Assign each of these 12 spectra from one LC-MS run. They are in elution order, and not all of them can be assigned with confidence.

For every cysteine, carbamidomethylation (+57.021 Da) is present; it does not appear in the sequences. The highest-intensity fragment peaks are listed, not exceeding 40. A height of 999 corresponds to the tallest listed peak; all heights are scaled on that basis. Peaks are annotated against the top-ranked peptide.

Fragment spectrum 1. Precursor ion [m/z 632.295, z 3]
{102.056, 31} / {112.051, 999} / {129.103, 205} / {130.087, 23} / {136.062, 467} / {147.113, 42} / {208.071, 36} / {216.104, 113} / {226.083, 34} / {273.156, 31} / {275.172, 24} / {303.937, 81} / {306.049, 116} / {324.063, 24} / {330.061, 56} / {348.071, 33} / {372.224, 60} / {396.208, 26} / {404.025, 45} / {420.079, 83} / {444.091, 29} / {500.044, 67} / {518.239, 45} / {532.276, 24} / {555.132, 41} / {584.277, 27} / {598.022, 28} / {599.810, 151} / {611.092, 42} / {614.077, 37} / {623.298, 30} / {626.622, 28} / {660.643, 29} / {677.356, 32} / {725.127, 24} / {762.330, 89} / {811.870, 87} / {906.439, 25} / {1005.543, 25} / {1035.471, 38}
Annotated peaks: {"147.11": "y1 +K", "275.17": "y2 +Q", "532.28": "y4 +QE", "396.21": "y6 2+ +MK", "906.44": "y7 +D", "1035.47": "y8 +E", "518.24": "y8 2+", "762.33": "y12 2+", "811.87": "y13 2+ +V", "584.28": "y14 3+ +K", "273.16": "b3 +SGK", "372.22": "b4 +V", "129.10": "y1-H2O", "130.09": "y1-NH3", "626.62": "precursor-NH3 3+", "102.06": "immonium E"}
Call: SGKVTEEEEDMKQEQK 99%
PTMs: none
Molecular formula: C76H127N21O33S
From protein: HIRA-interacting protein 3 (Hirip3, Q8BLH7)
Species: Mus musculus

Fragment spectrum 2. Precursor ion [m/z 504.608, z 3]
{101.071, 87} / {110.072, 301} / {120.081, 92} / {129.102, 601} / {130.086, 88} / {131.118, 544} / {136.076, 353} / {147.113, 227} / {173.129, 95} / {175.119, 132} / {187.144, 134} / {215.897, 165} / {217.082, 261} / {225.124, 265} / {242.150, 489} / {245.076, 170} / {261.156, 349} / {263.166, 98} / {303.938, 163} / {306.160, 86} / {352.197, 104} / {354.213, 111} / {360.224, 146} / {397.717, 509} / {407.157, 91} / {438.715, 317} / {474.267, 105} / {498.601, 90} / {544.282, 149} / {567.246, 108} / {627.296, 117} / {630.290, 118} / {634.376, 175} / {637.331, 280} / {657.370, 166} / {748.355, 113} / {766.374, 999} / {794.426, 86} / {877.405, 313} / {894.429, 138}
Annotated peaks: {"147.11": "y1 +K", "634.38": "y11 2+", "245.08": "b2 +DE", "129.10": "y1-H2O", "130.09": "y1-NH3", "354.21": "y6-H2O 2+", "217.08": "a2", "498.60": "precursor-H2O 3+", "110.07": "immonium H"}
Call: DESLKVDEHLAKK 60%; else other 40%
Further peaks fit a co-eluting peptide: LQEYNVGGK (2+, m/z 504.26): b2 242.15, y3 261.16, y4 360.22, y5 474.27, y6 637.33, y7 766.37, y8 894.43

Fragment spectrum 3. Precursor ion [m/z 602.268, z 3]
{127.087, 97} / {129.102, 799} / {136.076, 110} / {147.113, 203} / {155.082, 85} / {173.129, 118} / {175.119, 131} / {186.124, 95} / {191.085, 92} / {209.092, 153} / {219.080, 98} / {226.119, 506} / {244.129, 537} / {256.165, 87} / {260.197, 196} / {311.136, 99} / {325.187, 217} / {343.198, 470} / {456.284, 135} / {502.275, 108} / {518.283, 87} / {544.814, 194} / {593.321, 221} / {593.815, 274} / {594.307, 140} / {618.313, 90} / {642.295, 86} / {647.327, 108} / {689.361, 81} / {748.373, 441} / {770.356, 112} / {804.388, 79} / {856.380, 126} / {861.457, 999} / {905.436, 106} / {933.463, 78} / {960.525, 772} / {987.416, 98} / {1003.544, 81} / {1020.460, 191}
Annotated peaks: {"175.12": "y1 +R", "642.30": "y5", "770.36": "y6 +Q", "155.08": "b2 +GP", "127.09": "a2", "136.08": "immonium Y"}
Call: GPDECVTYIQNEHSR 90%
PTMs: only the fixed ones
Molecular formula: C74H113N23O28S
From protein: Alpha-N-acetylgalactosaminide alpha-2,6-sialyltransferase 6 (St6galnac6, Q9JM95)
Species: Mus musculus

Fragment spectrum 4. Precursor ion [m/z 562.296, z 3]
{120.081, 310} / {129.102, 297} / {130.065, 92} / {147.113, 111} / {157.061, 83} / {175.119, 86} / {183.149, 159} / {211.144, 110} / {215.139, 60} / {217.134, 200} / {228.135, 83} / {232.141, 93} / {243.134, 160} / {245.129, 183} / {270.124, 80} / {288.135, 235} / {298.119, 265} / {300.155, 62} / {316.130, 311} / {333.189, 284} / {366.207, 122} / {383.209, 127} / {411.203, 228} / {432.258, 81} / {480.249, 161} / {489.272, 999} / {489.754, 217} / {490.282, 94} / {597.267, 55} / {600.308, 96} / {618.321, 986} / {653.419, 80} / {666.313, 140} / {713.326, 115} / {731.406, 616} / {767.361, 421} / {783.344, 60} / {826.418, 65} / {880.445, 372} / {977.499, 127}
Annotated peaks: {"175.12": "y1 +R", "713.33": "y6", "826.42": "y7 +I", "120.08": "immonium F"}
Call: NKAFALDVINSAHER 60%; else other 40%

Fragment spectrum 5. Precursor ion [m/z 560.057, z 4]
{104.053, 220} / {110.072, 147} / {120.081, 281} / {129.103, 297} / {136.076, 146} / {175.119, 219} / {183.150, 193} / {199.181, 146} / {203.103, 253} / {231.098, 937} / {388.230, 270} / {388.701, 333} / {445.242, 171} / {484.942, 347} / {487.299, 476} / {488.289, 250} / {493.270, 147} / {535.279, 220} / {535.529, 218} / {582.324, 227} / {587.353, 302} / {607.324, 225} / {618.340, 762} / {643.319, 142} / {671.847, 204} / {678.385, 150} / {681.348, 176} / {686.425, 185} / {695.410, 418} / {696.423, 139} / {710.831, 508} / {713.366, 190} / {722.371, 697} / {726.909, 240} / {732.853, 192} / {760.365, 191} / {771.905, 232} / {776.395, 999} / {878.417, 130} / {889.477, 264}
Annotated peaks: {"493.27": "y9 2+", "607.32": "y11 2+ +VE", "671.85": "y12 2+ +E", "722.37": "y13 2+ +T", "771.91": "y14 2+ +V", "582.32": "b6", "695.41": "b7 +L", "129.10": "y1-H2O", "713.37": "y13-H2O 2+", "678.39": "b7-NH3", "110.07": "immonium H", "120.08": "immonium F"}
Call: KIGPEGLVTEVEHGGFLGNRK 90%
PTMs: none
Molecular formula: C99H161N29O30
From protein: Pyruvate kinase PKLR (Pklr, P53657)
Species: Mus musculus

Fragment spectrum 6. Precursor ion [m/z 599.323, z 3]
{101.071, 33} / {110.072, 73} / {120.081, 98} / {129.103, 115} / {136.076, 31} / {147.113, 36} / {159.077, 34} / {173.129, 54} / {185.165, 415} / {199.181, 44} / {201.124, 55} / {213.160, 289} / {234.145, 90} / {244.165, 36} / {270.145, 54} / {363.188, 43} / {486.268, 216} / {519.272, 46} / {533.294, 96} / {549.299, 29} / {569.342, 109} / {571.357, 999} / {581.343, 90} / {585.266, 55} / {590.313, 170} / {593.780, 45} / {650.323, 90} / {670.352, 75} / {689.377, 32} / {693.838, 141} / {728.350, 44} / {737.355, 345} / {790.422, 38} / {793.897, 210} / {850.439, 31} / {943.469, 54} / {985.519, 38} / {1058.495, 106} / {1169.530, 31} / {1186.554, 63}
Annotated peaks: {"519.27": "y4", "590.31": "y5 +A", "689.38": "y6 +V", "790.42": "y7 +T", "159.08": "b2 +AS", "101.07": "immonium Q", "120.08": "immonium F"}
Call: ASFSKPLFQTVAAICR 90%
PTMs: only the fixed ones
Molecular formula: C81H130N22O22S
From protein: Fermitin family homolog 3 (Fermt3, Q8K1B8)
Species: Mus musculus
Further peaks fit a co-eluting peptide: VLISSLQDCLHGIESK (3+, m/z 600.32): y1 147.11, b2 213.16, y2 234.15, y3 363.19, y5 533.29, y6 670.35, y8 943.47, y9 1058.50, y10 1186.55

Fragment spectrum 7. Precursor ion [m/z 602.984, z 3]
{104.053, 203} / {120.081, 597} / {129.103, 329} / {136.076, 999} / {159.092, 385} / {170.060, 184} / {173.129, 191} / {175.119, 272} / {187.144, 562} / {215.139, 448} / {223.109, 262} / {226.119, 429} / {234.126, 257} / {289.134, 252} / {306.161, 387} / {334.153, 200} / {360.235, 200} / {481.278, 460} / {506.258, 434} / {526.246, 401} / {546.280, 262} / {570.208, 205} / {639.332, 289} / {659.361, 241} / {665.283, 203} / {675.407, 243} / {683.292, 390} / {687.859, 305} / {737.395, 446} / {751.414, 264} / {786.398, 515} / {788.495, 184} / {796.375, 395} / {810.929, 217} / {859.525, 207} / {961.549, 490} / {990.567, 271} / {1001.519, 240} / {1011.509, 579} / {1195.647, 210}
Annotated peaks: {"175.12": "y1 +R", "546.28": "y4 +NAW", "659.36": "y5 +L", "1001.52": "y8 +DNL", "687.86": "y12 2+", "737.40": "y13 2+ +V", "810.93": "y14 2+ +F", "334.15": "b2 +WF", "306.16": "a2", "120.08": "immonium F", "159.09": "immonium W"}
Call: WFVSTGKDNLLNAWR 99%
PTMs: none
Molecular formula: C84H123N23O22

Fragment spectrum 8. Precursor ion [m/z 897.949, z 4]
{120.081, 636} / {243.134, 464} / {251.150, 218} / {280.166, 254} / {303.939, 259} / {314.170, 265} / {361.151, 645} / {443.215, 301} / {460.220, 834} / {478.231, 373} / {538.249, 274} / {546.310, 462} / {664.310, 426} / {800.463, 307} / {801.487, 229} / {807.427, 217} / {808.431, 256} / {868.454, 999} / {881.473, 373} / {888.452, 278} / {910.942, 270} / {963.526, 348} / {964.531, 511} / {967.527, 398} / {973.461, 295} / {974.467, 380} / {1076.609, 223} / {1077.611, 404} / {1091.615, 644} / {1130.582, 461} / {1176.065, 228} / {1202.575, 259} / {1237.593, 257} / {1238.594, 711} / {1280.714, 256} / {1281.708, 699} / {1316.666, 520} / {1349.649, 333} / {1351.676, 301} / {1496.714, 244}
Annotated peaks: {"881.47": "y9", "1091.62": "y11 +PI", "546.31": "y11 2+", "910.94": "b16 2+", "1176.07": "b22 2+", "807.43": "y8-NH3", "120.08": "immonium F"}
Call: SHLNFSVLESPALHCQPSTSSAFPIGSSGFSLVK 60%; else other 40%

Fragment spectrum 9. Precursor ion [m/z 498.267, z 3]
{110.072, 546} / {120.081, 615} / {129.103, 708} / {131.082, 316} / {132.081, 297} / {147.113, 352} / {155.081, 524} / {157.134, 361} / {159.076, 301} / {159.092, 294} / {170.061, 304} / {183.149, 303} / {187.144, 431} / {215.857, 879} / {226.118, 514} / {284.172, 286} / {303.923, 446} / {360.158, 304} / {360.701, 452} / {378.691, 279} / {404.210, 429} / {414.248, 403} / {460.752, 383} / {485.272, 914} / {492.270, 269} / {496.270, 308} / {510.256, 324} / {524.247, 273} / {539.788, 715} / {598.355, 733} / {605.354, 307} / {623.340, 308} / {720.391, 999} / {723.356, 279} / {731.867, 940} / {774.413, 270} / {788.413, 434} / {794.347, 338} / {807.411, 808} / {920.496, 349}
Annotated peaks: {"147.11": "y1 +K", "510.26": "y4 +DTF", "623.34": "y5 +L", "720.39": "y6 +P", "360.70": "y6 2+", "414.25": "b3 +WKV", "492.27": "b8 2+", "129.10": "y1-H2O", "378.69": "b6-NH3 2+", "360.16": "PFD internal", "120.08": "immonium F", "159.09": "immonium W"}
Call: WKVPFDPLDTFK 90%
PTMs: none
Molecular formula: C74H105N15O18
From protein: Serine protease inhibitor A3N (Serpina3n, Q91WP6)
Species: Mus musculus

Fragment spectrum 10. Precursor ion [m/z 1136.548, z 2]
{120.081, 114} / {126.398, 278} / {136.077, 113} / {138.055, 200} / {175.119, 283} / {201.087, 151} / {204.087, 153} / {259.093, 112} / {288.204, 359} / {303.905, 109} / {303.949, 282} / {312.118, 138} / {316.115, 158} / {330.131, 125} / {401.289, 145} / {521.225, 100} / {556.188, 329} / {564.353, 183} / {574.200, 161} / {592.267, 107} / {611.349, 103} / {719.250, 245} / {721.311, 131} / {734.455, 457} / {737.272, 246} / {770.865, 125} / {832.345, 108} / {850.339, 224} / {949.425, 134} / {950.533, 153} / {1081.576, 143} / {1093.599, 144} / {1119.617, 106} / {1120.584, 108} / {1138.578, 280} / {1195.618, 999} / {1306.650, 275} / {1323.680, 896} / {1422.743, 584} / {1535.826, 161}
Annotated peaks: {"175.12": "y1 +R", "288.20": "y2 +L", "401.29": "y3 +L", "564.35": "y4 +Y", "734.46": "y6 +GL", "950.53": "y8 +TD", "1081.58": "y9 +M", "1195.62": "y11 +GG", "1323.68": "y12 +Q", "1422.74": "y13 +V", "1535.83": "y14 +L", "259.09": "b2 +EE", "330.13": "b3 +A", "574.20": "b5 +ED", "737.27": "b6 +Y", "850.34": "b7 +L", "949.43": "b8 +V", "1120.58": "y10-H2O", "1306.65": "y12-NH3", "312.12": "b3-H2O", "556.19": "b5-H2O", "719.25": "b6-H2O", "832.35": "b7-H2O", "201.09": "EA internal", "316.12": "AED internal", "521.23": "EDYL internal", "136.08": "immonium Y"}
Call: EEAEDYLVQGGMTDGLYLLR 99%
PTMs: none
Molecular formula: C99H154N24O35S
From protein: Tyrosine-protein kinase SYK (Syk, P48025)
Species: Mus musculus

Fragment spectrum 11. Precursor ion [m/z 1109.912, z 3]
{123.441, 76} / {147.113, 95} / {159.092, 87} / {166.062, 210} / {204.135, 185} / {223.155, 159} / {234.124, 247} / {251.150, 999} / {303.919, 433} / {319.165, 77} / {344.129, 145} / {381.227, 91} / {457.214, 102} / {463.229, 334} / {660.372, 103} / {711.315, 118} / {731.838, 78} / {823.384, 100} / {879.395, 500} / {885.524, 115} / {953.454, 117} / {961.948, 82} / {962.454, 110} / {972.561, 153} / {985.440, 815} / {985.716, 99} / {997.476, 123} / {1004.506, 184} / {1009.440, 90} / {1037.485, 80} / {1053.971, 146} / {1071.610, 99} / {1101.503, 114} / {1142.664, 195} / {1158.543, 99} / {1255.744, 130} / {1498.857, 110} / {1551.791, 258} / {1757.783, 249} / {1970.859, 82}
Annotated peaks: {"147.11": "y1 +K", "660.37": "y6", "885.52": "y8 +PK", "972.56": "y9 +S", "1071.61": "y10 +V", "1142.66": "y11 +A", "1255.74": "y12 +I", "1498.86": "y14 +GW", "1158.54": "b11", "823.38": "b16 2+", "159.09": "immonium W"}
Call: GSNMFNHLSAVSESIAALGWIAVSPKPGPYVK 90%
PTMs: none
Molecular formula: C152H235N39O43S
From protein: Adenylyl cyclase-associated protein 2 (Cap2, Q9CYT6)
Species: Mus musculus
Further peaks fit a co-eluting peptide: LHPDPGTWESFLENFMDGK (2+, m/z 1110.51): y2 204.14, b2 251.15, y3 319.17, b4 463.23, y6 711.32, y15 1757.78

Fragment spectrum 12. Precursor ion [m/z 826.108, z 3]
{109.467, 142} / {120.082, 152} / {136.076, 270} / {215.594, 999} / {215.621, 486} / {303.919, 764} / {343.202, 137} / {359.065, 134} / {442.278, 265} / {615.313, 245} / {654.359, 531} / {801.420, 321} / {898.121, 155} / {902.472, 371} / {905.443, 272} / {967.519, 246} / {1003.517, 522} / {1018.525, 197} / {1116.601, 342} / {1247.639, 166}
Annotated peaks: {"343.20": "y3 +APR", "442.28": "y4 +V", "654.36": "y6 +PD", "801.42": "y7 +F", "902.47": "y8 +T", "1003.52": "y9 +T", "1116.60": "y10 +L", "905.44": "b7", "1018.53": "b8 +L", "1247.64": "b10 +QT", "615.31": "b10-H2O 2+", "120.08": "immonium F", "136.08": "immonium Y"}
Call: ERDLEVYLQTLLTTFPDVAPR 99%
PTMs: none
Molecular formula: C112H178N28O35
From protein: Nischarin (Nisch, Q80TM9)
Species: Mus musculus

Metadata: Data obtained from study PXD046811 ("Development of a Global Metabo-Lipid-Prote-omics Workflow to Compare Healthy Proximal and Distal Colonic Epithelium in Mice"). The sample derives from Mus musculus. The sample: genotype: wild type; health: healthy. Cleaved with trypsin. The instrument in this experiment was Q Exactive HF-X; ions were fragmented by HCD.